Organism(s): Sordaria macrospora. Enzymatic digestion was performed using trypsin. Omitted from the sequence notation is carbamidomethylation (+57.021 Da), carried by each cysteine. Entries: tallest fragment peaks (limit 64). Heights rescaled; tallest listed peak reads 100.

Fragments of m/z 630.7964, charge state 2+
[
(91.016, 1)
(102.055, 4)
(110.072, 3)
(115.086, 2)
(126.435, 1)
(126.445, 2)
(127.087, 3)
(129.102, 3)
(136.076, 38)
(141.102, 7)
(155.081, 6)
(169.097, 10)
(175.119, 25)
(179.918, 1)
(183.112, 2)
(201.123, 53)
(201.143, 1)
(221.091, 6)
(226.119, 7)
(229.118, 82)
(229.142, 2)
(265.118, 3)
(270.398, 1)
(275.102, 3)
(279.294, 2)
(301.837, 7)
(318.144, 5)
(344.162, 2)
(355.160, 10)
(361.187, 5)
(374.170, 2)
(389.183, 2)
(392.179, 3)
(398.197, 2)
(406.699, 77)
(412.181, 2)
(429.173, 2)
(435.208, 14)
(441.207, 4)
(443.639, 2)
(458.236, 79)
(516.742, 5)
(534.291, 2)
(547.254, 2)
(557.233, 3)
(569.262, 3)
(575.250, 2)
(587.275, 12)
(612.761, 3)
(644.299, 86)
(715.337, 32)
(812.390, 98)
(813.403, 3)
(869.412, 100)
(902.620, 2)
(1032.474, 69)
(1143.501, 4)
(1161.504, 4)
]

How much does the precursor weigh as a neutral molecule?
1259.578 Da, where the mass equals 2 times (m/z − 1.00728).

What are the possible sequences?
* VEYGPAGEPADR	99%

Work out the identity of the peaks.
[(102.06, "imm(E)"), (127.09, "int. GP-CO"), (136.08, "imm(Y)"), (141.10, "int. PA-CO"), (155.08, "int. GP"), (169.10, "int. PA"), (175.12, "y1"), (201.12, "a2"), (221.09, "int. YG"), (226.12, "int. GPA"), (229.12, "b2"), (318.14, "int. YGP"), (355.16, "int. PAGE"), (374.17, "b3-H2O"), (389.18, "int. YGPA"), (392.18, "b3"), (406.70, "y8(2+)"), (435.21, "y9(2+)"), (441.21, "y4-NH3"), (458.24, "y4"), (516.74, "y10(2+)"), (569.26, "y5-H2O"), (587.28, "y5"), (644.30, "y6"), (715.34, "y7"), (812.39, "y8"), (869.41, "y9"), (1032.47, "y10"), (1143.50, "y11-H2O")]